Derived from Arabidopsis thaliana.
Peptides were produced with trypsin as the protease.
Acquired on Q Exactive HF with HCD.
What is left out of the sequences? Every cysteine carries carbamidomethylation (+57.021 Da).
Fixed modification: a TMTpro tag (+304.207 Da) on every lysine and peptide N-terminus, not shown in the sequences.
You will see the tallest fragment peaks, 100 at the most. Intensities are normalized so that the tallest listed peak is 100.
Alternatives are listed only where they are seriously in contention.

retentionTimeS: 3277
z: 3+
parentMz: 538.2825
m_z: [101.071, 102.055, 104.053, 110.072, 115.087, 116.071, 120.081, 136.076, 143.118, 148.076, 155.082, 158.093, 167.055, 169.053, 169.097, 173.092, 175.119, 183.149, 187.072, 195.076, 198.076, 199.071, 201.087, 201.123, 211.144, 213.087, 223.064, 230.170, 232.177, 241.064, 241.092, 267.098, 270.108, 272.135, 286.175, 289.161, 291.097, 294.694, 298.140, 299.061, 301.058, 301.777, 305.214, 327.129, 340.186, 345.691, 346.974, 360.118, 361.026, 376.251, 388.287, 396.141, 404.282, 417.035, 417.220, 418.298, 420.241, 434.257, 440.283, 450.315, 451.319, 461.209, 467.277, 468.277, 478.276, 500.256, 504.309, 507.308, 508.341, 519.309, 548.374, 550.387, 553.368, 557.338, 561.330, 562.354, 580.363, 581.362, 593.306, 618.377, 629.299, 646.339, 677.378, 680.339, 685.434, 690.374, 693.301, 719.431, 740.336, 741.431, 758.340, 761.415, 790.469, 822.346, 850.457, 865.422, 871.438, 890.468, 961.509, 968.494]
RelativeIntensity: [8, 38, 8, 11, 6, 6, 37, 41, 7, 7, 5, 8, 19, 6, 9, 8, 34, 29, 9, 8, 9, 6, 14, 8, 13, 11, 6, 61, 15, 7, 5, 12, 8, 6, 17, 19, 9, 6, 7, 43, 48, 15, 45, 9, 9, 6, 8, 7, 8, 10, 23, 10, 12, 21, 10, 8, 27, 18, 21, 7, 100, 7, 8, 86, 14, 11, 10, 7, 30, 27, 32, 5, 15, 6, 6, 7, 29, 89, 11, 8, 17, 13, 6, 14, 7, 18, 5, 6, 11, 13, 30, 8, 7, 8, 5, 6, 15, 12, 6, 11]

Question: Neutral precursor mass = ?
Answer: A neutral mass of 1611.826 Da follows from (m/z − 1.00728) × 3.

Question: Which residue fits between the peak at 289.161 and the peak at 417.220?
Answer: Gap: 128.059 | Match: glutamine (Q) | Residue mass: 128.059

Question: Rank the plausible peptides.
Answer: YIPLEEM(ox)QNR (high, 99%)

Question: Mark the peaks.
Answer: 175.119 [y1], 289.161 [y2], 417.220 [y3], 693.301 [y5], 822.346 [y6], 468.277 [b1], 581.362 [b2], 158.093 [y1-NH3], 272.135 [y2-NH3], 500.256 [y4-CH4SO], 629.299 [y5-CH4SO], 758.340 [y6-CH4SO], 440.283 [a1], 553.368 [a2], 340.186 [internal PLE], 101.071 [Q immonium], 102.055 [E immonium], 104.053 [M immonium], 136.076 [Y immonium], 305.214 [cleaved tag]